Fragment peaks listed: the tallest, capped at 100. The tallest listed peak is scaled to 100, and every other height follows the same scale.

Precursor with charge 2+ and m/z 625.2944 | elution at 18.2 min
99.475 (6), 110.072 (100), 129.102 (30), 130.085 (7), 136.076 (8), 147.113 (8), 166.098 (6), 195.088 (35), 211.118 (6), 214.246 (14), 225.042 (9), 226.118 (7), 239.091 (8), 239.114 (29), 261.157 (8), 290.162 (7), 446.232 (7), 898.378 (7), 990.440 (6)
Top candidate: HTLSYSDANNK
Probability: 0.99
Other contenders: none close
PTMs: none; Theoretical neutral mass: 1248.5735 Da; Precursor mass error: +0.6 ppm; Intensity explained: 68%; Neutral mass: 1248.574 Da; Residues the ladder does not order: H1-T2, S4-D7, A8-N9
Labelled peaks: [(110.072, "imm(H)"), (129.102, "y1-H2O"), (130.085, "y1-NH3"), (136.076, "imm(Y)"), (147.113, "y1"), (211.118, "a2"), (239.114, "b2"), (261.157, "y2"), (446.232, "y4"), (898.378, "y8")]

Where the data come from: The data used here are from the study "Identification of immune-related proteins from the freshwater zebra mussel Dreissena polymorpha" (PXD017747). The sample comes from Dreissena polymorpha. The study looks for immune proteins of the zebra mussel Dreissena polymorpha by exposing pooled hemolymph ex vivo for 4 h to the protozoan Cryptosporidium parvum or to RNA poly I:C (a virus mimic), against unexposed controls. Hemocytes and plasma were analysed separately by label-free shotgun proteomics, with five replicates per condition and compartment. The digest was prepared with trypsin. The experiment used Q Exactive HF as its mass spectrometer.